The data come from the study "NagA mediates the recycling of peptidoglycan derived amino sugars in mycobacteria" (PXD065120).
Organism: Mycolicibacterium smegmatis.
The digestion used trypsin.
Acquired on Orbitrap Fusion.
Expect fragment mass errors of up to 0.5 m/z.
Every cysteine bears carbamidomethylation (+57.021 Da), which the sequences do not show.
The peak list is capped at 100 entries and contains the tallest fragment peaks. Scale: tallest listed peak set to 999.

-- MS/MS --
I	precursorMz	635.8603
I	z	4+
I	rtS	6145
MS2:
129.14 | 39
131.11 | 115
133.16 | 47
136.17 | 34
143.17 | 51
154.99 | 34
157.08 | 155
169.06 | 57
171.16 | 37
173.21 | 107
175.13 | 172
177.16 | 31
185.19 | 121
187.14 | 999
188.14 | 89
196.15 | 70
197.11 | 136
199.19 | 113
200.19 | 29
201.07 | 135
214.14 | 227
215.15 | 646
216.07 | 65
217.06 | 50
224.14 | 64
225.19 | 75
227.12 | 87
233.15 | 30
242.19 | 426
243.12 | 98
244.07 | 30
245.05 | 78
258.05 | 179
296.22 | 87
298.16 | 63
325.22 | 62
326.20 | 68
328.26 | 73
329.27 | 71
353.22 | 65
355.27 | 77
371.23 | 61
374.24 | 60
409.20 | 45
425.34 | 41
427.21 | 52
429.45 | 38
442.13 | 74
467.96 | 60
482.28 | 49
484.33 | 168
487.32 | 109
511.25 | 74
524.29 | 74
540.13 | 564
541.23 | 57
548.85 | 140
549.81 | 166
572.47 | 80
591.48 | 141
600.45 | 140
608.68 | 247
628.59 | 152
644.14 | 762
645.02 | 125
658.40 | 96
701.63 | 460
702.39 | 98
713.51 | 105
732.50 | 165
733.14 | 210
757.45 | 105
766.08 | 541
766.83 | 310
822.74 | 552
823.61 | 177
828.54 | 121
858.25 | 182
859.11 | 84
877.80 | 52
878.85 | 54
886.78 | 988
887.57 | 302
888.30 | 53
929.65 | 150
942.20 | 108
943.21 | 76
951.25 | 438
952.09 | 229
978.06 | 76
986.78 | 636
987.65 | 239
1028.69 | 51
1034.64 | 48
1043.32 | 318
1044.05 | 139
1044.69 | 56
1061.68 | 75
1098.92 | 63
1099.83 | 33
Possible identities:
#1 TLIQLAEGALEDAHPVRLELPVR, probability 99%
Formula: C113H190N32O34
Precursor error: -0.1 ppm
Cleavages seen: 15 of 22
Species: Mycolicibacterium smegmatis
Neutral mass: 2539.412 Da
Peak labels:
157.08  y1-H2O
175.13  y1
187.14  a2
197.11  b2-H2O
215.15  b2
328.26  b3
353.22  y3-H2O
371.23  y3
484.33  y4
540.13  y9^2+
548.85  y14^3+
591.48  y16^3+
644.14  y11^2+
658.40  y18^3+
701.63  y12^2+
766.08  y13^2+
822.74  y14^2+
858.25  y15^2+
886.78  y16^2+
942.20  y17-H2O^2+
951.25  y17^2+
986.78  y18^2+
1043.32  y19^2+
1061.68  y9-NH3